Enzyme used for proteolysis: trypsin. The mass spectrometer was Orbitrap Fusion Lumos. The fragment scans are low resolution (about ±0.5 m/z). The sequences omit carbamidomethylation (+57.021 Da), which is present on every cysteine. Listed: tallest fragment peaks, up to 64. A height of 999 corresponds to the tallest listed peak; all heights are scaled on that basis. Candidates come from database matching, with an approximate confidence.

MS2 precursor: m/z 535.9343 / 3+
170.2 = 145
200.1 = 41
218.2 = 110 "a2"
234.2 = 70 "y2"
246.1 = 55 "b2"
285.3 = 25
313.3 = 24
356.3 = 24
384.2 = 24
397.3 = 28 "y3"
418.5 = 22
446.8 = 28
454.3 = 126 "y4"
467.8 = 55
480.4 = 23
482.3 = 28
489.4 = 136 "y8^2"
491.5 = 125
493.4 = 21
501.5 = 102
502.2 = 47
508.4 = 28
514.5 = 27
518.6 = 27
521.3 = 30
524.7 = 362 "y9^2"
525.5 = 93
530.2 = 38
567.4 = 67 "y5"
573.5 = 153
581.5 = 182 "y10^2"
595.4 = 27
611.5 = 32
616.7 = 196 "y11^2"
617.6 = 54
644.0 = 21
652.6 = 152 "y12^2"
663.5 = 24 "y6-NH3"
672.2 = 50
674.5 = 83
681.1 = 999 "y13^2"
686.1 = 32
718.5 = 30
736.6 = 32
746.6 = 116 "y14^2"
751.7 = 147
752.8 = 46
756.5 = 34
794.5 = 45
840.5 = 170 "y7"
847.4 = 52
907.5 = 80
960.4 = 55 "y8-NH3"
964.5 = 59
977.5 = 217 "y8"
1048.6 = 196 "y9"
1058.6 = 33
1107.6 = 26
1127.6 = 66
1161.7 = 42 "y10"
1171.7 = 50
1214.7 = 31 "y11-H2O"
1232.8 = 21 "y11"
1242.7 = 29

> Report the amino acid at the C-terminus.
Lysine (K).

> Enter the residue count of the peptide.
Number of residues: 15.

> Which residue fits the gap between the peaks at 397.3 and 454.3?
Delta = 57.0; match: glycine (G) (residue mass 57.0).

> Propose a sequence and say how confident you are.
NMGAALAHCLIGYSK
Estimated confidence: confident, 99%

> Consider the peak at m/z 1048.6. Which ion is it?
m/z 1048.6: y9, the last 9 residues (AHCLIGYSK), charge 1+.